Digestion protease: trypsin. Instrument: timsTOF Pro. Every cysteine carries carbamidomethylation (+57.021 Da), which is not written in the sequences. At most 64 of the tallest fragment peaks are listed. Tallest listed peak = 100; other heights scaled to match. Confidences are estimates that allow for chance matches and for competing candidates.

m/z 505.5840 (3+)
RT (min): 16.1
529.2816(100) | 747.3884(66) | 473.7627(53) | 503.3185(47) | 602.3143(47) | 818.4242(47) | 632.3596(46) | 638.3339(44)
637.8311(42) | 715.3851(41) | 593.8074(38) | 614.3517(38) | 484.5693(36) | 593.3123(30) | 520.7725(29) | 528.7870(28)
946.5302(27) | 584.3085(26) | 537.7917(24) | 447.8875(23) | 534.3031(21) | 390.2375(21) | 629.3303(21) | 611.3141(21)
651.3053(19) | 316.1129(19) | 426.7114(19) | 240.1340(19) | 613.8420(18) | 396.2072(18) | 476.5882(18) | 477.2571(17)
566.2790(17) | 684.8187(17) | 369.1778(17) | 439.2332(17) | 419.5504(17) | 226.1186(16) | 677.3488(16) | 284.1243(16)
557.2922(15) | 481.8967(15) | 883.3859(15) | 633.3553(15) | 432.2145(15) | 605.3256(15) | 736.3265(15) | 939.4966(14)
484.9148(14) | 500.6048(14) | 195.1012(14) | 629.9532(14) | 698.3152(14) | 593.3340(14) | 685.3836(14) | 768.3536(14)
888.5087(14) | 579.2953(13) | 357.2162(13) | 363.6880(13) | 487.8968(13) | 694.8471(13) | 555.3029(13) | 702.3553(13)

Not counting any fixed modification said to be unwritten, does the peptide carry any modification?
Yes, it is modified: cyclisation to pyroglutamate on the N-terminus.

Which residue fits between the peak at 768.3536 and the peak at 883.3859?
The interval measures 115.0323 and matches aspartate (D), residue mass 115.0269.

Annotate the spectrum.
m/z 390.2375: y3
m/z 503.3185: y4
m/z 632.3596: y5
m/z 747.3884: y6
m/z 818.4242: y7
m/z 946.5302: y8
m/z 473.7627: y8 2+
m/z 537.7917: y9 2+
m/z 602.3143: y10 2+
m/z 637.8311: y11 2+
m/z 702.3553: y12 2+
m/z 768.3536: b7
m/z 883.3859: b8
m/z 684.8187: b12 2+
m/z 614.3517: y5-H2O
m/z 528.7870: y9-H2O 2+
m/z 529.2816: y9-NH3 2+
m/z 593.3123: y10-H2O 2+
m/z 593.8074: y10-NH3 2+
m/z 284.1243: a3
m/z 316.1129: internal ADE
m/z 357.2162: internal LKD
m/z 638.3339: y11 2+ M+1

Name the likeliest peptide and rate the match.
(-17.03)-QEAEQKADELKDK
Confidence: firm

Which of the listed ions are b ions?
b7, b8 and b12.

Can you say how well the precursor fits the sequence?
By calculation the m/z is 505.5826, which means an error of +2.7 ppm.

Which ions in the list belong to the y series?
y3, y4, y5, y6, y7, y8, y9, y10, y11 and y12.